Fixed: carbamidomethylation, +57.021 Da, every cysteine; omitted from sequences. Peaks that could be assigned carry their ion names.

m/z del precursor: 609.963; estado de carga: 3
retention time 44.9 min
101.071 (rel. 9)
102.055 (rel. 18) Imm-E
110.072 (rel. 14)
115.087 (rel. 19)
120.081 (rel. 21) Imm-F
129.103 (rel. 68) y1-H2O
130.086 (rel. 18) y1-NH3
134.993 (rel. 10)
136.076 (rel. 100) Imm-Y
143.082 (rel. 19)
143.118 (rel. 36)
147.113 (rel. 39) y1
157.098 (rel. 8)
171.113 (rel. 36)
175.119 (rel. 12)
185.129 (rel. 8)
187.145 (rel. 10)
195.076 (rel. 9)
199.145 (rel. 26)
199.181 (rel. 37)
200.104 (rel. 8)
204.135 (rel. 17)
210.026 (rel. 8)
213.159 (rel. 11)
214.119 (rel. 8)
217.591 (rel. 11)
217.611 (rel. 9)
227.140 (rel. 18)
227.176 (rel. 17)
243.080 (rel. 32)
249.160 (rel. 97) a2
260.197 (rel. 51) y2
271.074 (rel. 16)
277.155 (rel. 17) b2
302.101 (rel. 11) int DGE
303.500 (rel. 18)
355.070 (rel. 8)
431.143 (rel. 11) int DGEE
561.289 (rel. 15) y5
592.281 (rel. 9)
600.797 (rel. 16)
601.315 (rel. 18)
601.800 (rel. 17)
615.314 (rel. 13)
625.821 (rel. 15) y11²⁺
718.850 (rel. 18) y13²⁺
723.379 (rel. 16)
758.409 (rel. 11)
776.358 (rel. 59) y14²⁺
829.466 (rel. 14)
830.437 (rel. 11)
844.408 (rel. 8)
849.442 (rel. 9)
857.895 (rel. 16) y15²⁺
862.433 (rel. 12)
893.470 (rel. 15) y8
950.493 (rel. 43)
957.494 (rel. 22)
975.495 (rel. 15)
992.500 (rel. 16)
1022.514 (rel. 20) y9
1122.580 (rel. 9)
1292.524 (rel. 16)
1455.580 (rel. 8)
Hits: {"LYDGEEVEGFKDADLK": "near certain"}
Calculated mass: 1826.8574 Da
Matched intensity: 46%
Cleavages seen: 9 of 15
Precursor neutral mass: 1826.867 Da
Stretches of unproven order: G4-E5, E6-V7, G9-K11, D12-D14

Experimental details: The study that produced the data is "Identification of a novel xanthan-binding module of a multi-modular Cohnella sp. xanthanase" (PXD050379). Source species: Cohnella sp. For digestion, trypsin was used. Run on Q Exactive HF, fragmented with HCD.